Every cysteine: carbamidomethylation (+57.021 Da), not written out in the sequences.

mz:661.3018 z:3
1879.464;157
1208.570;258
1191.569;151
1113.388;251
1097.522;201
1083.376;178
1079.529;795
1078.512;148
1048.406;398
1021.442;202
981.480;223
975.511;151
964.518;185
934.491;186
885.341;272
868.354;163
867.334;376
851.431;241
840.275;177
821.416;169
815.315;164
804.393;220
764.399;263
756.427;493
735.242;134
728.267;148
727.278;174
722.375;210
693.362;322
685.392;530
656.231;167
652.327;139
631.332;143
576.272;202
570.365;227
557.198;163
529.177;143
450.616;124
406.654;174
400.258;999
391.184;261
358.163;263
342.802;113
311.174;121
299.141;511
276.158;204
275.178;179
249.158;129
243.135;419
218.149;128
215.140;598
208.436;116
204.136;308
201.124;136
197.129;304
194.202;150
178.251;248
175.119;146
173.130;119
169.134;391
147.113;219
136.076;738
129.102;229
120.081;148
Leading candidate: [Gln->pyro-Glu]-QDYHEASAYIQAQFEAK
ID confidence: confident, 99%
Formula: C89H124N22O30 | Calculated monoisotopic mass: 1980.8854 Da | Explained intensity: 24% | Backbone bonds with an ion: 8 of 16 | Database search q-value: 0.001 | From protein: Guanine nucleotide-binding protein G(o) subunit alpha (goa-1, P51875) | Taxon: Caenorhabditis elegans | Precursor neutral mass: 1980.884 Da
Annotation:
| m/z | ion |
|---|---|
| 136.076 | immonium Y |
| 1048.406 | b(9) |
| 867.334 | b(8)-18 |
| 693.362 | y(6) |
| 885.341 | b(8) |
| 129.102 | y(1)-18 |
| 804.393 | y(7)-17 |
| 147.113 | y(1) |
| 934.491 | y(8) |
| 727.278 | b(6) |
| 821.416 | y(7) |
| 656.231 | b(5) |
| 120.081 | immonium F |
| 201.124 | y(2)-17 |
| 218.149 | y(2) |

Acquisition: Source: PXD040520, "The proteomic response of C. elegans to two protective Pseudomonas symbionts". Origin (species): Caenorhabditis elegans. Recorded for this sample: material: whole body; genotype: wild type; treatment: Pseudomonas lurida MYb11; time: 12 h post L4 (young adult); medium: peptone-free medium plates. The proteins underwent trypsin digestion. The fragmentation method was HCD, and the measurements were made on Orbitrap Fusion Lumos.